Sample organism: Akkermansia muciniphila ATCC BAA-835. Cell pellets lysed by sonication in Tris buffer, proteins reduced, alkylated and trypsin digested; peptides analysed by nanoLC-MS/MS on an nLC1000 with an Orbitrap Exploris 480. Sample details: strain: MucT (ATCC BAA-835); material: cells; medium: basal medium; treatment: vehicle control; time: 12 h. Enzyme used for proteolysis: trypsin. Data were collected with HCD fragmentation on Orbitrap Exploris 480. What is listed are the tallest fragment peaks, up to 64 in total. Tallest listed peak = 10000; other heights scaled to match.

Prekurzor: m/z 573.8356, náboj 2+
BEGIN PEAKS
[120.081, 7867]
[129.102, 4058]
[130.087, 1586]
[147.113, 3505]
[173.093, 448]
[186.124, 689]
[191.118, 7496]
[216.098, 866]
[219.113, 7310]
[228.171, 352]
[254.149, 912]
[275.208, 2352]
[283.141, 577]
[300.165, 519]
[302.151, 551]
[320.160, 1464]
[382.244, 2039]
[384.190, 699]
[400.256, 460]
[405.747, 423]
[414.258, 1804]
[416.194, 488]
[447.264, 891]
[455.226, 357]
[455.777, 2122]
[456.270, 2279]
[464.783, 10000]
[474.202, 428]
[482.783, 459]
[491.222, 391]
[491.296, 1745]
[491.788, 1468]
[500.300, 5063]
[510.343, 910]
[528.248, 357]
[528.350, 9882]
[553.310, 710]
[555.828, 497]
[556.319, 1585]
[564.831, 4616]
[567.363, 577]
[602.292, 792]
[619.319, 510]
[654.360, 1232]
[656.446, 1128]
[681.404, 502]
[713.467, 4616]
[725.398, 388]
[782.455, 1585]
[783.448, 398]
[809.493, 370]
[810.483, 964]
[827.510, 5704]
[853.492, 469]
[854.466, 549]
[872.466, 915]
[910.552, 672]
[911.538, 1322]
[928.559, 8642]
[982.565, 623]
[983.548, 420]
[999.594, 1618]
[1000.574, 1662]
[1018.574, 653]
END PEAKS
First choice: FATNGKPGVKK (secure, 99%)
Modified residues: none
Formula: C52H87N15O14
Precursor mass error: +0.8 ppm
Share of listed intensity explained: 87%
Bonds covered: 8 of 10
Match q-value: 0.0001
Observed mass: 1145.657 Da
Order not fixed by the main ion series: P7-V9
Annotation:
m/z 147.113: y1
m/z 275.208: y2
m/z 528.350: y5
m/z 656.446: y6
m/z 713.467: y7
m/z 827.510: y8
m/z 414.258: y8++
m/z 928.559: y9
m/z 464.783: y9++
m/z 999.594: y10
m/z 500.300: y10++
m/z 219.113: b2
m/z 320.160: b3
m/z 491.222: b5
m/z 619.319: b6
m/z 872.466: b9
m/z 129.102: y1-H2O
m/z 130.087: y1-NH3
m/z 810.483: y8-NH3
m/z 405.747: y8-NH3++
m/z 910.552: y9-H2O
m/z 911.538: y9-NH3
m/z 455.777: y9-H2O++
m/z 456.270: y9-NH3++
m/z 491.296: y10-H2O++
m/z 491.788: y10-NH3++
m/z 302.151: b3-H2O
m/z 416.194: b4-H2O
m/z 474.202: b5-NH3
m/z 602.292: b6-NH3
m/z 191.118: a2
m/z 564.831: parent-H2O++
m/z 173.093: internal-AT
m/z 186.124: internal-GK
m/z 216.098: internal-TN
m/z 228.171: internal-VK
m/z 254.149: internal-PGV
m/z 300.165: internal-NGK
m/z 382.244: internal-KPGV
m/z 120.081: F immonium